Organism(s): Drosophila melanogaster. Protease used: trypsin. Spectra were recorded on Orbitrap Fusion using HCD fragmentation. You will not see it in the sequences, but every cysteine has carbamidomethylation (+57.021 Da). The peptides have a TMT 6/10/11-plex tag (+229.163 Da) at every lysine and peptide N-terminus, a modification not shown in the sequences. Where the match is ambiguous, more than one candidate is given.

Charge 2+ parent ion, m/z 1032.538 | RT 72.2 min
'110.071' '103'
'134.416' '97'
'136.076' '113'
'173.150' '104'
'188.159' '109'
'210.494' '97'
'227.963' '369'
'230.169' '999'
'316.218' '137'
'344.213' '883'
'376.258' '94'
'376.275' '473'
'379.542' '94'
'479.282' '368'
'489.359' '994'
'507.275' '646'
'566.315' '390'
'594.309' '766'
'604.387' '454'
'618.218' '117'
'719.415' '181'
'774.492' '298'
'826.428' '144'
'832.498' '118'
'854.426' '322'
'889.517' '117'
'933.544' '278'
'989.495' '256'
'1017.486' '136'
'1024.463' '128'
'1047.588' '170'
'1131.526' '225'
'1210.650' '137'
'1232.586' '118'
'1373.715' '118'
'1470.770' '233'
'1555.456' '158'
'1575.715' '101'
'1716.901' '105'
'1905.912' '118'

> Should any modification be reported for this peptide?
Negative.

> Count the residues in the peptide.
13 residues long.

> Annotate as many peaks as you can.
376.275 is y1, 489.359 is y2, 604.387 is y3, 719.415 is y4, 832.498 is y5, 933.544 is y6, 1047.588 is y7, 1210.650 is y8, 1373.715 is y9, 1470.770 is y10, 344.213 is b1, 507.275 is b2, 594.309 is b3, 854.426 is b5, 1017.486 is b6, 1131.526 is b7, 1232.586 is b8, 1575.715 is b11, 316.218 is a1, 479.282 is a2, 566.315 is a3, 826.428 is a5, 989.495 is a6, 136.076 is imm. Y, 230.169 is intact tag

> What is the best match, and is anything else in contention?
NYSPYYNTIDDLK
Match confidence: 0.99
Could also be: none